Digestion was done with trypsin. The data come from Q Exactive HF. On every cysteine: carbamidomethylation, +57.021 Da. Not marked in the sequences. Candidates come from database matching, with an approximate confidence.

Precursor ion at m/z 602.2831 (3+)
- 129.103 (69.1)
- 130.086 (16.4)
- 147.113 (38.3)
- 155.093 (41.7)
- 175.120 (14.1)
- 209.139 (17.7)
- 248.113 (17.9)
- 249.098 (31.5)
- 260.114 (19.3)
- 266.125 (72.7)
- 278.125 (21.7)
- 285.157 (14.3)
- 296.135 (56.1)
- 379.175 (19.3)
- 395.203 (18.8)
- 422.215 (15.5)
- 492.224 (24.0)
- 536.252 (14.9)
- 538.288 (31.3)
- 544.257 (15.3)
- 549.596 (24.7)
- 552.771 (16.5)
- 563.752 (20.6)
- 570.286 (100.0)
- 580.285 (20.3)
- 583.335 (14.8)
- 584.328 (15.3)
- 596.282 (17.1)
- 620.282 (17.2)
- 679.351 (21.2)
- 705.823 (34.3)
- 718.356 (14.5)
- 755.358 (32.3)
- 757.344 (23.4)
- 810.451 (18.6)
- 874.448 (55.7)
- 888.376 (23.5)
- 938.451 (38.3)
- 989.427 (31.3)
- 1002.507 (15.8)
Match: ASHVNAVHTMHQACNK
Confidence in the match: confident
Elemental formula: C73H117N27O23S2
Error: +1.0 ppm
Bonds covered: 11 of 15
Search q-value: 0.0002
Assignments: 147.113 is y1 | 492.224 is y4 | 620.282 is y5 | 757.344 is y6 | 379.175 is y6++ | 888.376 is y7 | 989.427 is y8 | 563.752 is y9++ | 705.823 is y12++ | 755.358 is y13++ | 549.596 is y14+++ | 296.135 is b3 | 395.203 is b4 | 580.285 is b6 | 679.351 is b7 | 129.103 is y1-H2O | 130.086 is y1-NH3 | 278.125 is b3-H2O | 596.282 is precursor-H2O+++ | 285.157 is internal-VNA | 422.215 is internal-HVNA